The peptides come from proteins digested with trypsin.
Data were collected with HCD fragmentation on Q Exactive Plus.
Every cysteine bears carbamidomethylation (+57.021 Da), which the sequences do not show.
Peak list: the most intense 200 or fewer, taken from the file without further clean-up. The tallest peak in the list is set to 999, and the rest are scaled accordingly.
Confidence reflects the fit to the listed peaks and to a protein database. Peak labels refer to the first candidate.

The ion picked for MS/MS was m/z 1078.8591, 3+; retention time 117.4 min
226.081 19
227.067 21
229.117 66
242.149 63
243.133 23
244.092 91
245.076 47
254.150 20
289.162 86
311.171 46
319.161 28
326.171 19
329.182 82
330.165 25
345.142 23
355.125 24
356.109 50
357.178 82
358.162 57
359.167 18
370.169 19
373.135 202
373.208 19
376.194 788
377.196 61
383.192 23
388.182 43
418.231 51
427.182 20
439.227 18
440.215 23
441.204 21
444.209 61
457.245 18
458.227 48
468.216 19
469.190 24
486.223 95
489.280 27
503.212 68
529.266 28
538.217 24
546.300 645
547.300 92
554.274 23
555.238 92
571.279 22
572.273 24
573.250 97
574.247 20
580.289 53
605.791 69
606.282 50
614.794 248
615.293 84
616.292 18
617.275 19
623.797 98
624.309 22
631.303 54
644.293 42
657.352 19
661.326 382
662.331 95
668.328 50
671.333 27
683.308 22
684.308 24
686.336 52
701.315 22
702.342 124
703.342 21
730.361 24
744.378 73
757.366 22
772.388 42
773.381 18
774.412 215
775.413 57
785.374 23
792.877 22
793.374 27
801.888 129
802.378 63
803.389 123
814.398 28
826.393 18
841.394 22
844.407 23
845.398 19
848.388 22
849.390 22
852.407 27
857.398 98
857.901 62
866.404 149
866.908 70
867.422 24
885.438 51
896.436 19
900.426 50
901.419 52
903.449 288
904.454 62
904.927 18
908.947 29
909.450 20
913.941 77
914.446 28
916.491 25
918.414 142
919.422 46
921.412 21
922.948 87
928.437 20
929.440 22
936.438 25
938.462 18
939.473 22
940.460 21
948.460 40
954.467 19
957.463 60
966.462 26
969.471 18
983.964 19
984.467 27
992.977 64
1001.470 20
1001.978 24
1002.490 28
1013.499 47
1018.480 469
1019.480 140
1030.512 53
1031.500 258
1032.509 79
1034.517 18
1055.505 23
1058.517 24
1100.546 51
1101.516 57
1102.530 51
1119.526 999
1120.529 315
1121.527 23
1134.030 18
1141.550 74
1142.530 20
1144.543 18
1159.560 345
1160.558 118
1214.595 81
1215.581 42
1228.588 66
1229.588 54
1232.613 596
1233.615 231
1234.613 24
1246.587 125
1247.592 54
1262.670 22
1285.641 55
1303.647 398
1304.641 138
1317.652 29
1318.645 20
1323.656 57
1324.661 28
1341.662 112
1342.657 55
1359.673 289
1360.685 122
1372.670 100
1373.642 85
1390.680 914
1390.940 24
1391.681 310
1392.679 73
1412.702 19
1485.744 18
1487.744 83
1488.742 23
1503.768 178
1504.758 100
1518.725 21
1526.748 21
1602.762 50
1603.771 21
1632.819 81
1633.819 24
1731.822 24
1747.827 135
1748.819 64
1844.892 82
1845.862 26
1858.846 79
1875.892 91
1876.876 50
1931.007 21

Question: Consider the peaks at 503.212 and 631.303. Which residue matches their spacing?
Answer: The residue matching the gap of 128.091 is lysine (K), residue mass 128.095.

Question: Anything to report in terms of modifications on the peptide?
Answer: No, none.

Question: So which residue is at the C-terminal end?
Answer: R = arginine.

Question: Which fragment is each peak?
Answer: 289.162 y2; 376.194 y3; 489.280 y4; 546.300 y5; 661.326 y6; 774.412 y7; 903.449 y8; 1018.480 y9; 1119.526 y10; 1232.613 y11; 1303.647 y12; 1390.680 y13; 1503.768 y14; 1632.819 y15; 1747.827 y16; 1875.892 y17; 388.182 b4; 503.212 b5; 631.303 b6; 702.342 b7; 803.389 b8; 918.414 b9; 1031.500 b10; 1159.560 b11; 580.289 b11++; 1246.587 b12; 623.797 b12++; 1359.673 b13; 1487.744 b14; 744.378 b14++; 1602.762 b15; 801.888 b15++; 1731.822 b16; 866.404 b16++; 1844.892 b17; 922.948 b17++; 966.462 b18++; 1058.517 b20++; 1373.642 b26++; 644.293 y6-NH3; 885.438 y8-H2O; 1101.516 y10-H2O; 1214.595 y11-H2O; 1215.581 y11-NH3; 1285.641 y12-H2O; 1372.670 y13-H2O; 1485.744 y14-H2O; 929.440 y17-H2O++; 370.169 b4-H2O; 785.374 b8-H2O; 1013.499 b10-H2O; 1141.550 b11-H2O; 1142.530 b11-NH3; 571.279 b11-H2O++; 1228.588 b12-H2O; 614.794 b12-H2O++; 1341.662 b13-H2O; 671.333 b13-H2O++; 792.877 b15-H2O++; 793.374 b15-NH3++; 857.398 b16-H2O++; 913.941 b17-H2O++; 957.463 b18-H2O++; 992.977 b19-H2O++; 1100.546 b21-NH3++; 227.067 internal-DE-H2O; 229.117 internal-DL; 242.149 internal-LQ; 243.133 internal-EI; 244.092 internal-QD; 245.076 internal-DE; 311.171 internal-LQS-H2O; 329.182 internal-LQS; 330.165 internal-TDL; 345.142 internal-TQD; 355.125 internal-QDE-H2O; 357.178 internal-DLQ; 358.162 internal-DEI; 373.135 internal-QDE; 373.208 internal-SALT; 444.209 internal-DLQS; 458.227 internal-TDLQ; 486.223 internal-IQDE; 359.167 internal-DEI isotope; 377.196 y3 isotope; 547.300 y5 isotope; 615.293 b12-H2O++ isotope; 662.331 y6 isotope; 703.342 b7 isotope; 775.413 y7 isotope; 857.901 b16-H2O++ isotope; 866.908 b16++ isotope; 904.454 y8 isotope; 914.446 b17-H2O++ isotope; 919.422 b9 isotope; 1019.480 y9 isotope; 1032.509 b10 isotope; 1120.529 y10 isotope; 1121.527 y10 2nd isotope; 1160.558 b11 isotope; 1229.588 b12-H2O isotope; 1233.615 y11 isotope; 1234.613 y11 2nd isotope; 1247.592 b12 isotope; 1304.641 y12 isotope; 1342.657 b13-H2O isotope; 1360.685 b13 isotope; 1391.681 y13 isotope; 1392.679 y13 2nd isotope; 1488.742 b14 isotope; 1603.771 b15 isotope; 1633.819 y15 isotope; 1748.819 y16 isotope

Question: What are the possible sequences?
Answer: TGTQDKATDLQSIQDEISALTDEIDGISNR
ID confidence: 99%

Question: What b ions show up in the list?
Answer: b4, b5, b6, b7, b8, b9, b10, b11, b12, b13, b14, b15, b16, b17, b18, b20 and b26.